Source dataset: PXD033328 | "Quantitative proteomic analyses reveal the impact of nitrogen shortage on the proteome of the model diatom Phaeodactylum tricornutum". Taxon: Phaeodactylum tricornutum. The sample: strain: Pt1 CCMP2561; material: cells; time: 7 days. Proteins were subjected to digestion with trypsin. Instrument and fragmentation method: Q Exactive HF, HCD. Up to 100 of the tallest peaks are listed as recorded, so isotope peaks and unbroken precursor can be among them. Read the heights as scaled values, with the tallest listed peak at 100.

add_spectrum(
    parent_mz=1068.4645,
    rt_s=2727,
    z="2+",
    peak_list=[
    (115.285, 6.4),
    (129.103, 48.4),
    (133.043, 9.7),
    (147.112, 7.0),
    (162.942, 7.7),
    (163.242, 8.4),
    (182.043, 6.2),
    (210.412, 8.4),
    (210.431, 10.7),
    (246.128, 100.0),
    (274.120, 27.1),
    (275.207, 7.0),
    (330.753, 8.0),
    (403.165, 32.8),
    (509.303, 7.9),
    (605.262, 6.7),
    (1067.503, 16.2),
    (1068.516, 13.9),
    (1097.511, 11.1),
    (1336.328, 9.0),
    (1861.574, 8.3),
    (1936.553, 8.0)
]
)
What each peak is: y(1) +K = 147.11, y(2) +K = 275.21, y(4) +AY = 509.30, y(9) = 1097.51, b(2) +C[+57.0215]I = 274.12, b(3) +E = 403.17, y(1)-H2O = 129.10, a(1) = 133.04, a(2) = 246.13
Candidate: C[+57.0215]IEM[+15.9949]FNDLTENEDAYKK (90%)
Chemical formula: C90H138N22O34S2
Monoisotopic mass: 2134.9187 Da
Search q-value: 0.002
Organism: Phaeodactylum tricornutum
Order not shown by the fragments: C1-I2, M4-L8, T9-D13, A14-Y15